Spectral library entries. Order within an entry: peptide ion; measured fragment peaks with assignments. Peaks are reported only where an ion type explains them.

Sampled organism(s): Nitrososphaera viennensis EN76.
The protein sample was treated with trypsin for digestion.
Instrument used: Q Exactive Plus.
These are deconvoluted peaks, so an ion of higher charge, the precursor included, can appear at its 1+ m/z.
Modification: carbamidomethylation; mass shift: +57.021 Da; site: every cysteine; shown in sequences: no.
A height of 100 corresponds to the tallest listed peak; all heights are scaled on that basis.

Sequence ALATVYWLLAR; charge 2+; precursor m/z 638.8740
136.076 ... 12% "Y immonium"
145.097 ... 3% "AT-CO internal"
157.134 ... 96% "a2"
173.092 ... 10% "AT internal"
173.129 ... 6% "TV-CO internal"
175.118 ... 17% "y1"
185.128 ... 88% "b2"
201.123 ... 3% "TV internal"
246.156 ... 15% "y2"
256.165 ... 15% "b3"
339.202 ... 22% "b4-H2O"
357.214 ... 6% "b4"
359.240 ... 12% "y3"
438.271 ... 7% "b5-H2O"
463.235 ... 3% "YWL internal"
472.326 ... 18% "y4"
658.402 ... 42% "y5"
821.466 ... 100% "y6"
920.535 ... 23% "y7"
1021.581 ... 42% "y8"
1074.602 ... 7% "y9-H2O"
1092.618 ... 53% "y9"
Match confidence: 99%